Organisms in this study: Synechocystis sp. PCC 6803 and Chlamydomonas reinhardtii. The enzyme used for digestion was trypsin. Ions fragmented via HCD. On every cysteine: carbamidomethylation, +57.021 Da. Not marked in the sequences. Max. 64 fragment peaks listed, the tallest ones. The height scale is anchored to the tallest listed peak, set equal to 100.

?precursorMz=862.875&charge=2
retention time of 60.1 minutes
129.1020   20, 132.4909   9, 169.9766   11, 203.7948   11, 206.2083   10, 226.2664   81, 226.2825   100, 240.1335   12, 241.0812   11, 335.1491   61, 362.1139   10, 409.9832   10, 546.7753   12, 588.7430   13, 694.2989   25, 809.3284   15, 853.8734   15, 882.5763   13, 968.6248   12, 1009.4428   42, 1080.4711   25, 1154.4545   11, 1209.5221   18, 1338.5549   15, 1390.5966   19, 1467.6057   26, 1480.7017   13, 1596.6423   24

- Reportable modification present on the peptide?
  No modification to report.

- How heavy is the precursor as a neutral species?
  Computed: 1723.735 Da. Method: (m/z − 1.00728) × 2.

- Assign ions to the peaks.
  335.1491	y(2) +CR
694.2989	y(5) +MLD
809.3284	y(6) +D
1009.4428	y(8) +SI
1080.4711	y(9) +A
1209.5221	y(10) +E
1338.5549	y(11) +E
1467.6057	y(12) +E
1596.6423	y(13) +E
1390.5966	b(12)
240.1335	b(2)-18
853.8734	prec-18^2

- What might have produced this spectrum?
  KEEEEASIDMLDCR (almost certain, 99%)

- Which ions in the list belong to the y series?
  y2, y5, y6, y8, y9, y10, y11, y12 and y13.

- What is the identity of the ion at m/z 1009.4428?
  m/z 1009.4428 = y(8); the last 8 residues (SIDMLDCR), charge 1+.